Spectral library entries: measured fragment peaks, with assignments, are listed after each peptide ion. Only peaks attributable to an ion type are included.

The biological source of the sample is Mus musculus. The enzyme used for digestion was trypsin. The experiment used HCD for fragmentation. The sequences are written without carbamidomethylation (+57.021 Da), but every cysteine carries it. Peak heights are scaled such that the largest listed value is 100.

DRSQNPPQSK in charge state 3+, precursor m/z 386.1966
101.072	9	imm Q
129.103	17	y1-H2O
130.087	10	y1-NH3
147.113	4	y1
198.124	3	internal PQ-CO
216.098	4	internal SQ
226.119	27	internal PQ
230.132	3	y4^2
234.145	18	y2
255.109	16	b2-NH3
272.136	12	b2
278.658	58	y5^2
292.625	5	b5-NH3^2
301.138	5	b5^2
313.151	4	internal PQS
341.158	3	b3-H2O
344.193	3	y3-H2O
345.177	12	y3-NH3
359.168	19	b3
362.204	4	y3
410.204	3	internal PPQS
441.245	4	y4-H2O
459.232	10	a4
459.256	95	y4
469.218	4	b4-H2O
487.226	62	b4
538.299	8	y5-H2O
556.310	100	y5
573.274	20	a5
584.244	20	b5-NH3
601.269	81	b5
P(correct): 99%

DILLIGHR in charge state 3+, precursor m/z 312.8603
110.072	2	imm H
156.593	2	y2^2
175.119	18	y1
185.103	1	y3^2
195.088	3	internal GH
199.181	47	internal IL-CO
201.123	100	a2
227.175	15	internal IL
229.118	6	b2
241.645	6	y4^2
294.170	3	y2-H2O
295.152	3	y2-NH3
298.187	6	y5^2
352.173	2	y3-NH3
354.730	1	y6^2
369.199	40	y3
465.258	3	y4-NH3
482.283	60	y4
595.367	17	y5
P(correct): 99%

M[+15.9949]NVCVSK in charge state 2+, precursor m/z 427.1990
129.103	45	y1-H2O
130.087	30	y1-NH3
133.043	10	imm C(cam)
147.113	48	y1
198.088	18	b2-CH4SO
216.134	17	y2-H2O
232.112	15	internal VC-CO
234.145	96	y2
245.059	11	b2-NH3
260.107	17	internal VC
262.086	33	b2
297.156	21	b3-CH4SO
333.213	41	y3
344.128	7	b3-NH3
347.139	3	internal CVS
361.154	35	b3
374.150	6	internal NVC
395.200	63	precursor-CH4SO^2
418.686	41	precursor-NH3^2
457.188	7	b4-CH4SO
476.218	6	y4-NH3
493.244	100	y4
504.159	6	b4-NH3
521.187	4	b4
592.313	60	y5
689.330	12	y6-NH3
706.356	41	y6
P(correct): 99%